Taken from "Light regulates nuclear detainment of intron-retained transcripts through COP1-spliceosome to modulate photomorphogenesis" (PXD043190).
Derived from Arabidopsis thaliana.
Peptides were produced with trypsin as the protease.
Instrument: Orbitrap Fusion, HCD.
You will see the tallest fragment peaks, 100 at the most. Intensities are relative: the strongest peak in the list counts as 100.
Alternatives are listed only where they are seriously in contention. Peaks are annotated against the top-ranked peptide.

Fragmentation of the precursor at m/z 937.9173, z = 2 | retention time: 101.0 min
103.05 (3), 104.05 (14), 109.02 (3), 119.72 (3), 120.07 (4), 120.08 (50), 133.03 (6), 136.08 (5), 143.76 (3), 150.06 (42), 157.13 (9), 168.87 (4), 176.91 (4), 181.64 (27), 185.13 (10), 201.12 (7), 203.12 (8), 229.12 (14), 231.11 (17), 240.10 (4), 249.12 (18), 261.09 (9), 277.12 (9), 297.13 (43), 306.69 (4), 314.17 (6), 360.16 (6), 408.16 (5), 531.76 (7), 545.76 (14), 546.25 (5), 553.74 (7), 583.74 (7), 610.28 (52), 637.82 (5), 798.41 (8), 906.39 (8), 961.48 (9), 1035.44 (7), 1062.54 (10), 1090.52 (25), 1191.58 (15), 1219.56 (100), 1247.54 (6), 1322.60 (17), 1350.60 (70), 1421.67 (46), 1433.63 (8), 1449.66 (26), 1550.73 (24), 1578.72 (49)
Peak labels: 150.06 (y1 +M) | 297.13 (y2 +F) | 1433.63 (y11) | 185.13 (b2 +LA) | 314.17 (b3 +E) | 798.41 (b7) | 961.48 (b8 +Y) | 1090.52 (b9 +E) | 545.76 (b9++) | 1219.56 (b10 +E) | 610.28 (b10++) | 1350.60 (b11 +M) | 1449.66 (b12 +V) | 1578.72 (b13 +E) | 408.16 (y3-H2O) | 157.13 (a2) | 1322.60 (a11) | 1421.67 (a12) | 1550.73 (a13) | 201.12 (int. VE-CO) | 203.12 (int. MV-CO) | 229.12 (int. VE) | 231.11 (int. MV) | 249.12 (int. EF-CO) | 261.09 (int. EM) | 277.12 (int. EF) | 360.16 (int. EMV) | 104.05 (imm. M) | 120.08 (imm. F) | 136.08 (imm. Y)
First choice: LAEQAERYEEMVEFM
Match probability: 99%
PTMs: none | Elemental formula: C81H123N19O28S2 | Monoisotopic mass: 1873.8226 Da | Error: -1.4 ppm | Matched intensity: 83% | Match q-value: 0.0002 | Measured neutral mass: 1873.820 Da | Peptide ends: one end was not made by the enzyme | Order not shown by the fragments: L1-A2, A5-R7